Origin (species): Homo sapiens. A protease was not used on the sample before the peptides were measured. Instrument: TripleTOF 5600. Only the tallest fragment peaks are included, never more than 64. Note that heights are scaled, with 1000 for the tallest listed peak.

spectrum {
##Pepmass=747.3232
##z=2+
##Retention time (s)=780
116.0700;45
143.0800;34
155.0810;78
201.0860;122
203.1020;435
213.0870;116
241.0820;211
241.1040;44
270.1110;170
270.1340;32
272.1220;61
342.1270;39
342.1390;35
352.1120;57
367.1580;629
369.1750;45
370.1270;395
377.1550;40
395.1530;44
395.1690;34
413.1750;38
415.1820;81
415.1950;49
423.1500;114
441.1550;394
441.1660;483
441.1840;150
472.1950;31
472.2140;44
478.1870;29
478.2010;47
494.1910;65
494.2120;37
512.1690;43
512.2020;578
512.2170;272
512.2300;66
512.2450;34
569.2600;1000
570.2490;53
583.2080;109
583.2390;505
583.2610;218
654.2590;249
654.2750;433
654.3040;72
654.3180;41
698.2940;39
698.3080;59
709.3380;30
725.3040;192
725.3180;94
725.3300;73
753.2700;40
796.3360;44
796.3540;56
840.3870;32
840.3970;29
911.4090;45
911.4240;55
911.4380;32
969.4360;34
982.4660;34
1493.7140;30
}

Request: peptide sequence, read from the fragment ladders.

Precursor m/z = 747.3232, charge = 2+, neutral mass = 1492.632 Da.

From the C-terminus, the y series, with water plus one proton (19.018) as its origin:
y2 203.1020: +184.0842 = possibly P + S
y4 415.1820: +212.0800 = possibly D + P
y5 472.1950: +57.0130 = G
y6 569.2600: +97.0650 = P
y7 698.2940: +129.0340 = E
y9 840.3870: +142.0930 = perhaps A + A
y10 911.4090: +71.0220 = A
y11 982.4660: +71.0570 = A
The last y ion falls 511.17 short of MH+, which corresponds to a gap, left open

The b ions, taken from the N-terminus, build up from a proton (1.007):
b2 241.0820: +240.0747 = possibly C + H
b3 370.1270: +129.0450 = E
b4 441.1660: +71.0390 = A
b5 512.2020: +71.0360 = A
b6 583.2390: +71.0370 = A
b7 654.2750: +71.0360 = A
b8 725.3040: +71.0290 = A
b9 796.3540: +71.0500 = A

That gives [gap 240.0747]EAAAAAAEPG[gap 212.0800][gap 184.0842]; these steps do not settle the rest.

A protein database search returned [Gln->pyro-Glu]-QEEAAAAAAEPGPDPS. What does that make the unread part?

- [Gln->pyro-Glu]-QE: calculated 240.075, observed 240.0747
- PD: calculated 212.080, observed 212.0800
- PS: calculated 184.085, observed 184.0842
Calculated mass 1492.632 Da; observed 1492.632 Da.

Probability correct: 99%
Annotation: {"155.0810": "internal PG", "201.0860": "internal EA", "203.1020": "y2", "213.0870": "a2", "241.0820": "b2", "270.1110": "internal GPD", "342.1270": "a3", "352.1120": "b3-H2O", "370.1270": "b3", "415.1820": "y4", "423.1500": "b4-H2O", "441.1660": "b4", "472.1950": "y5", "494.1910": "b5-H2O", "512.2020": "b5", "569.2600": "y6", "583.2390": "b6", "654.2750": "b7", "698.2940": "y7", "725.3040": "b8", "796.3540": "b9", "840.3870": "y9", "911.4090": "y10", "982.4660": "y11"}